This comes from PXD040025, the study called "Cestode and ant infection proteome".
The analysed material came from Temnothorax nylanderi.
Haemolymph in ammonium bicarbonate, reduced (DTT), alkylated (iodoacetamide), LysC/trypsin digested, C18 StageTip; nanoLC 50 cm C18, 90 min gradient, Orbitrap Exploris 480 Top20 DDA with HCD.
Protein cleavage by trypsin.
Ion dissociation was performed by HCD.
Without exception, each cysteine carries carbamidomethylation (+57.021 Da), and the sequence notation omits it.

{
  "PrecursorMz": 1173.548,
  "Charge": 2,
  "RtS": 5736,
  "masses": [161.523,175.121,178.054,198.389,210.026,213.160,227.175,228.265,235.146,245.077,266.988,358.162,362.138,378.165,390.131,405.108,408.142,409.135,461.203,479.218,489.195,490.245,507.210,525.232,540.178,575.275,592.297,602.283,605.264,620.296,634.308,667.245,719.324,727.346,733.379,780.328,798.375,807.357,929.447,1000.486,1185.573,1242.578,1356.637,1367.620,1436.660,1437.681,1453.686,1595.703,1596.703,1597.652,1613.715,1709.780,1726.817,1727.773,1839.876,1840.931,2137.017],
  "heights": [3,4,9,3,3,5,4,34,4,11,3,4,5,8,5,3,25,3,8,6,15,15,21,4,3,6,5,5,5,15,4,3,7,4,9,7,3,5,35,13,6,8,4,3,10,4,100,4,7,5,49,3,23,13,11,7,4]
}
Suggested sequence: EDYVLLCPNGGQAPINDWER, probability 0.99
Theoretical neutral mass: 2345.0746 Da
Bond coverage: 15 of 19
Stretches of unproven order: E1-D2, G11-Q12, P14-I15, W18-E19
Assigned peaks: 175.12 -> y1, 213.16 -> internal VL, 227.18 -> internal LL, 245.08 -> b2, 378.17 -> internal DYV, 390.13 -> b3-H2O, 408.14 -> b3, 479.22 -> a4, 489.20 -> b4-H2O, 490.25 -> y3, 507.21 -> b4, 592.30 -> a5, 602.28 -> b5-H2O, 605.26 -> y4, 620.30 -> b5, 719.32 -> y5, 727.35 -> y13++, 733.38 -> b6, 807.36 -> y14++, 929.45 -> y7, 1000.49 -> y8, 1185.57 -> y10, 1242.58 -> y11, 1356.64 -> y12, 1436.66 -> y13-NH3, 1453.69 -> y13, 1595.70 -> y14-H2O, 1596.70 -> y14-NH3, 1613.72 -> y14, 1709.78 -> y15-NH3, 1726.82 -> y15, 1839.88 -> y16